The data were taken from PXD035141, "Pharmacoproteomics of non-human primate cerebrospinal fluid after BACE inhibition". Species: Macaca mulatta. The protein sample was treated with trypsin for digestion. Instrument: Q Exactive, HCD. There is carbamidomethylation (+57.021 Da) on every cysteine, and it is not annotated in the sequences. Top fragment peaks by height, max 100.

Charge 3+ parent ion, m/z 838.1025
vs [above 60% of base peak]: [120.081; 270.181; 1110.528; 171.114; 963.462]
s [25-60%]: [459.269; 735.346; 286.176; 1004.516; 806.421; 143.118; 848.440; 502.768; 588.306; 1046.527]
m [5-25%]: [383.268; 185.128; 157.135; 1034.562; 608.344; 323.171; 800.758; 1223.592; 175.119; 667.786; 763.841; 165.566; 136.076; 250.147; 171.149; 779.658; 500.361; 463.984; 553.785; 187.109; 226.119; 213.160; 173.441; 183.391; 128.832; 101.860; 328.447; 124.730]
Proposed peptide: AITPPQPASQANIIFDIM[Oxidation]EGNLR
Confidence in the match: near certain
Modifications: oxidation on M18; Theoretical neutral mass: 2511.2792 Da; Mass error: +2.6 ppm; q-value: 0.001; Neutral mass: 2511.286 Da; Order not fixed by the main ion series: A1-I2, P4-Q6, P7-I14, G20-L22
Assigned peaks:
ion	m/z
y(1)	175.119
y(4)	459.269
y(5)	588.306
y(6)	735.346
y(7)	848.440
y(8)	963.462
y(9)	1110.528
b(2)	185.128
b(3)	286.176
b(6)	608.344
y(9)-CH4SO	1046.527
a(2)	157.135
int. PQ	226.119
int. PPQ	323.171
immonium F	120.081